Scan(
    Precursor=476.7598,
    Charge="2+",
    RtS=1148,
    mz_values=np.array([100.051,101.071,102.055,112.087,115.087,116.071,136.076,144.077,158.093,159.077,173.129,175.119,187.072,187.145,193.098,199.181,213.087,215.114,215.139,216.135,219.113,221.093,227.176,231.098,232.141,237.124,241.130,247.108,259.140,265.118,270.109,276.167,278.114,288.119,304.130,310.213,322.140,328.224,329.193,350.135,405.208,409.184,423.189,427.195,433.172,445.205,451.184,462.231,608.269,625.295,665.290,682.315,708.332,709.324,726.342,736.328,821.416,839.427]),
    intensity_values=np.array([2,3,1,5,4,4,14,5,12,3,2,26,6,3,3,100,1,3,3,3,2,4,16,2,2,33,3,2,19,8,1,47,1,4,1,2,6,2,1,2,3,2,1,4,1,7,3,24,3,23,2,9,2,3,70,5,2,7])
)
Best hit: LITYGETR (firm)
Molecular formula: C42H69N11O14
Theoretical neutral mass: 951.5025 Da
Matched intensity: 89%
Precursor neutral mass: 951.505 Da
Interpreted peaks: immonium E 102.06, immonium R-NH3 112.09, immonium Y 136.08, y(1)-NH3 158.09, internal GE-CO 159.08, y(1) 175.12, internal GE 187.07, internal IT-CO 187.15, internal YG-CO 193.10, a(2) 199.18, internal ET-H2O 213.09, internal IT 215.14, internal YG 221.09, b(2) 227.18, internal ET 231.10, internal TY-CO 237.12, internal TY-H2O 247.11, y(2)-NH3 259.14, internal TY 265.12, internal GET-H2O 270.11, y(2) 276.17, internal GET 288.12, internal TYG-H2O 304.13, b(3)-H2O 310.21, internal TYG 322.14, b(3) 328.22, internal YGE 350.14, y(3) 405.21, y(4)-NH3 445.21, internal TYGE 451.18, y(4) 462.23, y(5)-NH3 608.27, y(5) 625.30, y(6)-H2O 708.33, y(6) 726.34, y(7)-H2O 821.42, y(7) 839.43

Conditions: The protein sample was treated with trypsin for digestion. Instrument | Q Exactive.